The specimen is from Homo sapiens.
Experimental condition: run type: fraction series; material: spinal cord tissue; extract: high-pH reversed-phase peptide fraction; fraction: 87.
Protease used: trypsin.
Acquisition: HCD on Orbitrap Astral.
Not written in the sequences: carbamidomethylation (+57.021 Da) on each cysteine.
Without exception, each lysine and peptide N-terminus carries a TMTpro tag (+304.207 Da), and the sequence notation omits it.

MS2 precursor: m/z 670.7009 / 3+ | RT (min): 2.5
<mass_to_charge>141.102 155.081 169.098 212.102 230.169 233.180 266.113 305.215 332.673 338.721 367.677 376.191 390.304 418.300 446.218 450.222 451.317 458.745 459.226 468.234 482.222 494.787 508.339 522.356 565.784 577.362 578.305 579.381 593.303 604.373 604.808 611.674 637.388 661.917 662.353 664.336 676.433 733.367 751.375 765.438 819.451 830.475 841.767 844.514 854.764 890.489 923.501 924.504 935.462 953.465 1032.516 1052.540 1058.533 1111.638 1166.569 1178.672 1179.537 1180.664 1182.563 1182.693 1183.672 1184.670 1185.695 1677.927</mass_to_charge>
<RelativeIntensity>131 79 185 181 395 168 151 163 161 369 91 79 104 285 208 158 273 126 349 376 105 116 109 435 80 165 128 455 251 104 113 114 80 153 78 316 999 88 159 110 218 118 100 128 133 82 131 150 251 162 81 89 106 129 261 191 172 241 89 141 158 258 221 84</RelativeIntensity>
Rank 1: CQASTTVNPAPGAK
Est. probability: 99%
PTMs: only the fixed ones; Chemical formula: C73[13C]14H146N20[15N]4O27S; Intensity explained: 37%; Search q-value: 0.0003; Protein's organism: Homo sapiens; Order not shown by the fragments: C1-Q2, P9-A10
Interpreted peaks:
451.317 → y1 +K
522.356 → y2 +A
579.381 → y3 +G
676.433 → y4 +P
338.721 → y4^2
844.514 → y6 +PA
593.303 → b2 +CQ
664.336 → b3 +A
751.375 → b4 +S
953.465 → b6 +TT
1052.540 → b7 +V
1166.569 → b8 +N
733.367 → b4-H2O
935.462 → b6-H2O
305.215 → intact tag